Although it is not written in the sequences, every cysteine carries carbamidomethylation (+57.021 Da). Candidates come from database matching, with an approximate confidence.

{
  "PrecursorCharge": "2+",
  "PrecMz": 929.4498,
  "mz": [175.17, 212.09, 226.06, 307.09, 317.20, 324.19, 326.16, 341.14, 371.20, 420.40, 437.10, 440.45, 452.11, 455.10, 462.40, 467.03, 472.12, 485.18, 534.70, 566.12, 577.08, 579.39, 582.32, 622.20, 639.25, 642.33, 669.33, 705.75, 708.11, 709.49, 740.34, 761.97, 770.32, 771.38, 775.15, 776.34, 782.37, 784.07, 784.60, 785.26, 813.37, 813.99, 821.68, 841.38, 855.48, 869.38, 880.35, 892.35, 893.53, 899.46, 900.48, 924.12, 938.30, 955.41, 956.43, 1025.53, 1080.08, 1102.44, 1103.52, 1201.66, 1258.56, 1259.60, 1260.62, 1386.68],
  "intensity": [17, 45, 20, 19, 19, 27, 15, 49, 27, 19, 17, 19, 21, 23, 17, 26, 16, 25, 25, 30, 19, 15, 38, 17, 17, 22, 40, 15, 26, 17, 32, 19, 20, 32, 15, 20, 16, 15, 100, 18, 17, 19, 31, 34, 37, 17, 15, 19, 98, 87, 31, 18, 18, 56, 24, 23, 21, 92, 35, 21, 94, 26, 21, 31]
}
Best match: NPEMQGVFNATSPNPVR (99%)
PTMs: none | Mass error: +0.6 ppm | Share of listed intensity explained: 40% | Bond coverage: 14 of 16 | Taxon: Trichodesmium erythraeum | Observed mass: 1856.885 Da
Marked peaks: 175.17 is y1 | 371.20 is y3 | 485.18 is y4 | 582.32 is y5 | 669.33 is y6 | 770.32 is y7 | 841.38 is y8 | 955.41 is y9 | 1102.44 is y10 | 1201.66 is y11 | 1258.56 is y12 | 1386.68 is y13 | 212.09 is b2 | 341.14 is b3 | 472.12 is b4 | 324.19 is b3-NH3 | 455.10 is b4-NH3 | 639.25 is b6-H2O | 956.43 is y9 isotope | 1103.52 is y10 isotope | 1259.60 is y12 isotope

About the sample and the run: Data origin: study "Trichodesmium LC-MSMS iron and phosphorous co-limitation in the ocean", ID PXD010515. Species: Trichodesmium erythraeum IMS101. Sample details: strain: IMS101. Enzymatic digestion was performed using trypsin. Spectra from Orbitrap Fusion. Fragment masses are of low resolution, good to about 0.5 m/z.